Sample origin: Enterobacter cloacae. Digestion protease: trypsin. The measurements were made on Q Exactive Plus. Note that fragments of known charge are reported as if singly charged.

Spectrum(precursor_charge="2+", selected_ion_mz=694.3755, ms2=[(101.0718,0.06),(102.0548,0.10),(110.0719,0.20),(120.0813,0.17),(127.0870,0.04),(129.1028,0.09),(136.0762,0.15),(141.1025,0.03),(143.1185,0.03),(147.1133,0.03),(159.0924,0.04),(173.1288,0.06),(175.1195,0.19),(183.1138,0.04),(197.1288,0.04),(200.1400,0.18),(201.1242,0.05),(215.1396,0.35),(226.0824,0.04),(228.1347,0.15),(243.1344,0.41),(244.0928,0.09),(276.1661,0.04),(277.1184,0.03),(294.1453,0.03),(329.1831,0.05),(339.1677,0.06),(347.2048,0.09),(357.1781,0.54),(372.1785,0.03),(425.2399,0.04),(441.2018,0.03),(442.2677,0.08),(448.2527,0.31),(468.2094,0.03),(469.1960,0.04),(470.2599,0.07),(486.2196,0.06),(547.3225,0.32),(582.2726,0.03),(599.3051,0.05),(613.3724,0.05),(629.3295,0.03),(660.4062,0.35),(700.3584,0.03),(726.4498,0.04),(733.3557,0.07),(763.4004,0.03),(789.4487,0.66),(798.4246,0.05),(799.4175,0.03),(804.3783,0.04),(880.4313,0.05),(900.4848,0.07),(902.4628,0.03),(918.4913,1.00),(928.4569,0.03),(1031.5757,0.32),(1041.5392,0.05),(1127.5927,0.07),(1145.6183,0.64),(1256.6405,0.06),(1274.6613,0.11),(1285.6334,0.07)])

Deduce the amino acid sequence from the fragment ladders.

Precursor record: m/z 694.3755 | charge 2+ | neutral mass 1386.736 Da.

Take water plus a proton (19.018) as the start and read the y series from the C-terminus:
y1 175.1195: +156.1017 = R
y2 276.1661: +101.0466 = T
y3 347.2048: +71.0387 = A
y4 448.2527: +101.0479 = T
y5 547.3225: +99.0698 = V
y6 660.4062: +113.0837 = L/I
y7 789.4487: +129.0425 = E
y8 918.4913: +129.0426 = E
y9 1031.5757: +113.0844 = L/I
y10 1145.6183: +114.0426 = N
y11 1274.6613: +129.0430 = E
Whole peptide (MH+) minus the last y ion: 113.08 = L/I

Stepping through the b ions from the N-terminus, beginning from a proton (1.007):
b2 243.1344: +242.1271 = perhaps E + L/I, or K + N (order unknown)
b3 357.1781: +114.0437 = N
b4 470.2599: +113.0818 = L/I
b5 599.3051: +129.0452 = E
b ion 1041.5392: +442.2341 = an unread stretch
Step from the last b ion to MH+ less water: 328.19 = an unread stretch

So the match is IENLEELVTATR, and its mass works out to 1386.735 Da. Note that the steps do not separate L from I.

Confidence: 0.99
Explained peaks:
- y1+, 175.1195
- y2+, 276.1661
- y3+, 347.2048
- y4+, 448.2527
- y5+, 547.3225
- y6+, 660.4062
- y7+, 789.4487
- y8+, 918.4913
- y9+, 1031.5757
- y10+, 1145.6183
- y11+, 1274.6613
- b2+, 243.1344
- b3+, 357.1781
- b4+, 470.2599
- b5+, 599.3051
- b9+, 1041.5392
- y8-H2O+, 900.4848
- y11-H2O+, 1256.6405
- b3-H2O+, 339.1677
- b5-NH3+, 582.2726
- a2+, 215.1396
- a3+, 329.1831
- a4+, 442.2677
- int VT-CO, 173.1288
- int VT-H2O, 183.1138
- int NL-CO, 200.1400
- int VT, 201.1242
- int EN-H2O, 226.0824
- int NL, 228.1347
- int EN, 244.0928
- int LEE, 372.1785
- int ENLE, 486.2196
- immonium E, 102.0548